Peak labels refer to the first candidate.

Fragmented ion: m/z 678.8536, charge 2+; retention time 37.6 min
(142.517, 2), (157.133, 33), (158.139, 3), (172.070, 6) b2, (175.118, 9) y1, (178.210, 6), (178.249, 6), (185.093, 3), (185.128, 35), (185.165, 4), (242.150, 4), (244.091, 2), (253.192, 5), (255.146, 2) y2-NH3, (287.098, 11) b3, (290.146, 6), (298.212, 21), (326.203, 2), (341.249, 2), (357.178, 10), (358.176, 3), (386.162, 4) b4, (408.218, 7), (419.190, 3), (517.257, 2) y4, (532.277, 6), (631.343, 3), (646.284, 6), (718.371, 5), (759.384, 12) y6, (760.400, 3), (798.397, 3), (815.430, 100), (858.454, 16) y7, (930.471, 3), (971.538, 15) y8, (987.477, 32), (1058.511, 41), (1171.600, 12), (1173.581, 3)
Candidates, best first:
1) NGDVIVIEMNPR (prob. 0.99)
Modified residues: none | Formula: C57H97N17O19S | Precursor error: +4.4 ppm | Bond coverage: 7 of 11 | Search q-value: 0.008 | Protein: Uncharacterized protein (I4F81_009660, A0ACC3CA78) | Protein positions: 301-312 | Precursor neutral mass: 1355.693 Da | Order not shown by the fragments: N1-G2, I7-E8, M9-P11

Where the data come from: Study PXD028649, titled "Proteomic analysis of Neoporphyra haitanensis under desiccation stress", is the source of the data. Sample origin: Pyropia haitanensis. Sample details: material: thalli; treatment: desiccation to 5% relative water content. Peptides were produced with trypsin as the protease. Run on Orbitrap Fusion Lumos, fragmented with HCD.